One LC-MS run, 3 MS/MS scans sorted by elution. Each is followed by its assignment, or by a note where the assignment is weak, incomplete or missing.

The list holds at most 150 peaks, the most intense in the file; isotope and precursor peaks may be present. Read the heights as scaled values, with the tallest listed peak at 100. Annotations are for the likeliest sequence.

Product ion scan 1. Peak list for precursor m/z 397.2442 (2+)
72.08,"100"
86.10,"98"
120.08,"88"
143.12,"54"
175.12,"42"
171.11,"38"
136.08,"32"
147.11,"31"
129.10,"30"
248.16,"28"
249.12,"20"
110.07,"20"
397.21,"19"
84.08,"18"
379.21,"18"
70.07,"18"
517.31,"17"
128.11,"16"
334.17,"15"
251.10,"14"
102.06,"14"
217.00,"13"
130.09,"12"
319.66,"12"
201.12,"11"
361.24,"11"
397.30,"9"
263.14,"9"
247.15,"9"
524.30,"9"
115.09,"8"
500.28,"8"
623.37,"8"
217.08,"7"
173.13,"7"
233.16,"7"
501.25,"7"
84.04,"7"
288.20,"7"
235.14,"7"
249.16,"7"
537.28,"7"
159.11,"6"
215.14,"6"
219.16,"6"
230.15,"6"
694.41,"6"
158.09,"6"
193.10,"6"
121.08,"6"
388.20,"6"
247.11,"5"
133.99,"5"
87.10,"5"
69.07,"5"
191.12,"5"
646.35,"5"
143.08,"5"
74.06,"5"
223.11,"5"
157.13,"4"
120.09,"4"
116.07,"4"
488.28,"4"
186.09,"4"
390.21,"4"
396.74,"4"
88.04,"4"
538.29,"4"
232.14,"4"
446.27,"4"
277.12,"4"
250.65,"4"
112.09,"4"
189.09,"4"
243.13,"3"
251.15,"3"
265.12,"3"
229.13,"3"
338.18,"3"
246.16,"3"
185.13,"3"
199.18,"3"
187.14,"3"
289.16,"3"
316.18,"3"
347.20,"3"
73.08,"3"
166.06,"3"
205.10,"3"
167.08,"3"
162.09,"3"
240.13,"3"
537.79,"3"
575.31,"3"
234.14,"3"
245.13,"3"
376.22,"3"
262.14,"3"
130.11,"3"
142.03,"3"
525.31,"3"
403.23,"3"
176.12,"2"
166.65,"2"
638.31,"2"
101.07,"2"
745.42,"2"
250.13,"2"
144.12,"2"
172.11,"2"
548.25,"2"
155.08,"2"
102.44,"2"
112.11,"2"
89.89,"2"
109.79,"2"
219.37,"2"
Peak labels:
  72.08 V immonium
  73.08 V immonium isotope
  74.06 T immonium
  84.08 K-NH3 immonium
  86.10 L/I immonium
  87.10 L/I immonium isotope
  129.10 y1-H2O+
  130.09 y1-NH3+
  130.11 y1-H2O+ isotope
  136.08 Y immonium
  143.12 a2+
  144.12 a2+ isotope
  147.11 y1+
  171.11 b2+
  172.11 b2+ isotope
  230.15 y2-H2O+
  248.16 y2+
  334.17 internal AVY
  361.24 y3+
  524.30 y4+
  525.31 y4+ isotope
  623.37 y5+
  694.41 y6+
Peptide candidates:
- VAVYITK (0.95)
Molecular formula: C38H64N8O10
Explained intensity: 44%
Protein: Interferon-induced helicase C domain-containing protein 1 (Ifih1, Q8R5F7)
Taxon: Mus musculus

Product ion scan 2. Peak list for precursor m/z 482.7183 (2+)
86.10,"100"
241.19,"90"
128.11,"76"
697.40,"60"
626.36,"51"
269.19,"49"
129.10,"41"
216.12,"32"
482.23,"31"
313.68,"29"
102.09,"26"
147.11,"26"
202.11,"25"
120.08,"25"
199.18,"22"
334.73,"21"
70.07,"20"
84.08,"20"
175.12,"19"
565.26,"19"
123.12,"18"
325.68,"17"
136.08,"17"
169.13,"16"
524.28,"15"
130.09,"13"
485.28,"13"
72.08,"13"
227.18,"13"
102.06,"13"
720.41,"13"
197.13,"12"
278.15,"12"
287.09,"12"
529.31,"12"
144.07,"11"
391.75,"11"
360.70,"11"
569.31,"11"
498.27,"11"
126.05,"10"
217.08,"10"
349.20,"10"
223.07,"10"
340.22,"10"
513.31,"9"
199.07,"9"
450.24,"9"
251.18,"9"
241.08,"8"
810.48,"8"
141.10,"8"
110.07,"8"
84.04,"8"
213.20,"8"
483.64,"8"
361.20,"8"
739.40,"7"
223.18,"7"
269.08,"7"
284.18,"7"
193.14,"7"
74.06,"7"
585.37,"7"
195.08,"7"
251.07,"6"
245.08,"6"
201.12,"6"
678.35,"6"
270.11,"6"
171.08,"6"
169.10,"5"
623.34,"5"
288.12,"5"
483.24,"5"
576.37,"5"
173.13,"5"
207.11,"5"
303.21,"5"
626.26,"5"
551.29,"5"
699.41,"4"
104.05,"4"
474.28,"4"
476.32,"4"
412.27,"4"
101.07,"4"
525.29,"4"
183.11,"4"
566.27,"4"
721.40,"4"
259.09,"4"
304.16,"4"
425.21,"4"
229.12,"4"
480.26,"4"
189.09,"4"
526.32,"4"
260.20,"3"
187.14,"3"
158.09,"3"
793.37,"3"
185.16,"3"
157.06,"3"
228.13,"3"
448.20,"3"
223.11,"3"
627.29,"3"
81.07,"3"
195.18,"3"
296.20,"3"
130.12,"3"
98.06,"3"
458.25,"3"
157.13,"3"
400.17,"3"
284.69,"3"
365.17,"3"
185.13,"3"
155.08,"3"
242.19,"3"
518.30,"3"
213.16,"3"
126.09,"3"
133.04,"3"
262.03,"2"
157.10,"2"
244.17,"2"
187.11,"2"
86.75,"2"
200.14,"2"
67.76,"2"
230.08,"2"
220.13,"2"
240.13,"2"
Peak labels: none
Peptide candidates: not identified

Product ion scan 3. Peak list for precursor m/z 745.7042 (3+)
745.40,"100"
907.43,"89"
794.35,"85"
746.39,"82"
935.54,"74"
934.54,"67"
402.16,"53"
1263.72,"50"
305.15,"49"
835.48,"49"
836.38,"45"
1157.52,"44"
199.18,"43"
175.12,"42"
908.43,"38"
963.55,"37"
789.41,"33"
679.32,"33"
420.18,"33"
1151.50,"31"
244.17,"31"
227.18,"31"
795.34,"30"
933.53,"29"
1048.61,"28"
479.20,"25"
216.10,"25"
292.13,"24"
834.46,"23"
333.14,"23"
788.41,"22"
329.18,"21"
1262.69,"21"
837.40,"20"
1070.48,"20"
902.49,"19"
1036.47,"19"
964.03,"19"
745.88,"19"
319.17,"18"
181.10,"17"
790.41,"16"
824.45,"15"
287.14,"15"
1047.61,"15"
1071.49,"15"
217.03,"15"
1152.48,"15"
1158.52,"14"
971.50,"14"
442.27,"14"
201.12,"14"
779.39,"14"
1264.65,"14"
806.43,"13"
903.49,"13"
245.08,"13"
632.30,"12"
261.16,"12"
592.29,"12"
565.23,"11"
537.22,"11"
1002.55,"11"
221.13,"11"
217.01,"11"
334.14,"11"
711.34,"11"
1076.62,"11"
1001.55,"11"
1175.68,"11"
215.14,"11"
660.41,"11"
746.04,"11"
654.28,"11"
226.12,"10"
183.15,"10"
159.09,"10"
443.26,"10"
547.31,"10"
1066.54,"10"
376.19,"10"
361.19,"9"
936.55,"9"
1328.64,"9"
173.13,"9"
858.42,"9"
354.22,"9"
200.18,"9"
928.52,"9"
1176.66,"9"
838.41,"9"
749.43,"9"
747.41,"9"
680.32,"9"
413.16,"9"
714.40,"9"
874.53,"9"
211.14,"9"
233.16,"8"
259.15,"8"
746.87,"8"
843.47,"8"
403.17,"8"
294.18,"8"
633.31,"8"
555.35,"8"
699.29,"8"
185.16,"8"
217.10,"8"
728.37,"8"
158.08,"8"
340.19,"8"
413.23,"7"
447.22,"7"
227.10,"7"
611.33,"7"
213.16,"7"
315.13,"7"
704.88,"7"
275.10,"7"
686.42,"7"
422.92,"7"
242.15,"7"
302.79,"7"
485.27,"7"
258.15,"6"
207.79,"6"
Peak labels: none
Peptide candidates: unknown

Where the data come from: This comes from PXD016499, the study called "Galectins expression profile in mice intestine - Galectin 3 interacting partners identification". Sample organism: Mus musculus. Sample conditions: strain: C57BL/6; material: jejunum enterocytes. Enzyme: trypsin. The data were collected using HCD fragmentation.